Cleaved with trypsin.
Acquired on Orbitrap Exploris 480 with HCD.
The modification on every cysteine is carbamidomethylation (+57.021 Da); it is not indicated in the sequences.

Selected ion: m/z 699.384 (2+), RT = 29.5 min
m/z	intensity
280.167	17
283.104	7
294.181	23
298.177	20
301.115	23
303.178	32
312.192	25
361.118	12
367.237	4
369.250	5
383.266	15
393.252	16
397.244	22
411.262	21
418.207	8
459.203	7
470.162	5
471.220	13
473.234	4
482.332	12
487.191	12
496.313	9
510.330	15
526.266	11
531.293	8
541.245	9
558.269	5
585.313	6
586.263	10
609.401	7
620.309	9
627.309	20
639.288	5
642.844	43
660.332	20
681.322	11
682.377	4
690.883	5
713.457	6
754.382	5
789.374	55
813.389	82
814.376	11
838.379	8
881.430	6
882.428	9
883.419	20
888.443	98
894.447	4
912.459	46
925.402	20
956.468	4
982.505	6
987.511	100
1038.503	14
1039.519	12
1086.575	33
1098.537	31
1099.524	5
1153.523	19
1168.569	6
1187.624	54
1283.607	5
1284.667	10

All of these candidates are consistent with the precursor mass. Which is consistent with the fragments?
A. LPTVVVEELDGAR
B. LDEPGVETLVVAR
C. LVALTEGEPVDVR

It's A: LPTVVVEELDGAR.

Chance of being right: 0.99
Assigned peaks: y3 at 303.178, y4 at 418.207, y5 at 531.293, y6 at 660.332, y7 at 789.374, y8 at 888.443, y9 at 987.511, y10 at 1086.575, y11 at 1187.624, y12 at 1284.667, y12++ at 642.844, b3 at 312.192, b4 at 411.262, b5 at 510.330, b6 at 609.401, y11-H2O++ at 585.313, b3-H2O at 294.181, b4-H2O at 393.252, a4 at 383.266, a5 at 482.332, int(PTV-H2O) at 280.167, int(PTV) at 298.177, int(PTVV) at 397.244, int(PTVVV) at 496.313
Probably co-isolated: NMDLSSMFGGDPK (2+), giving b3 at 361.118, y5 at 473.234, y8 at 838.379, y11 at 1153.523